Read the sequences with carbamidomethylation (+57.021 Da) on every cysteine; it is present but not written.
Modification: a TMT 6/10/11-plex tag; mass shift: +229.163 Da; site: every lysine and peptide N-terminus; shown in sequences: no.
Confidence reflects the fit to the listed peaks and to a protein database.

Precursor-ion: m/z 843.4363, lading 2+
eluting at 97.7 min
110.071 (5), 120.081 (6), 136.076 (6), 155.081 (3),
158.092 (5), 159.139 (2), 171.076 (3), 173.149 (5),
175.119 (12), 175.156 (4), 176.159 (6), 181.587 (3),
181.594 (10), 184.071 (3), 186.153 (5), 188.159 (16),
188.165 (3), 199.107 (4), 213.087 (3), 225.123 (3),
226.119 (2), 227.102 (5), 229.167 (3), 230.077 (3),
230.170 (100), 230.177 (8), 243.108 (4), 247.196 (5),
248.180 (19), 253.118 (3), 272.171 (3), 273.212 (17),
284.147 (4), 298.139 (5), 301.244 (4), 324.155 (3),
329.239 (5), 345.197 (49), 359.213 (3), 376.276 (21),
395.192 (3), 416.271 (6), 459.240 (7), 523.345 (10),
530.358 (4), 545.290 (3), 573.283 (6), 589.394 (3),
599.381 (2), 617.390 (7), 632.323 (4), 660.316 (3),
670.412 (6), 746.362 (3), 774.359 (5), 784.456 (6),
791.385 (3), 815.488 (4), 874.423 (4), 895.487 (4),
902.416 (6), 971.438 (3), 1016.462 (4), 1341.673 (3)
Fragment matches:
376.28	y1 +K
523.35	y2 +F
670.41	y3 +F
784.46	y4 +N
1341.67	y9
345.20	b1 +N(+0.98)
459.24	b2 +N
573.28	b3 +N
660.32	b4 +S
774.36	b5 +N
902.42	b6 +Q
1016.46	b7 +N
895.49	y5-NH3
545.29	a3
632.32	a4
746.36	a5
874.42	a6
120.08	Imm-F
230.17	tag ion
Peptide candidates:
#1 N(+0.98)NNSNQNFFK 0.99
Modified residues: deamidation on N1
Elemental formula: C68[13C]8H114N18[15N]2O23
Error: +0.3 ppm
Bond coverage: 9 of 9

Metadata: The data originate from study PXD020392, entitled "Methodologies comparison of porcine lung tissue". The sample derives from Sus scrofa domesticus. Digest: trypsin. Tandem mass spectra were obtained on Orbitrap Fusion Lumos by means of HCD fragmentation.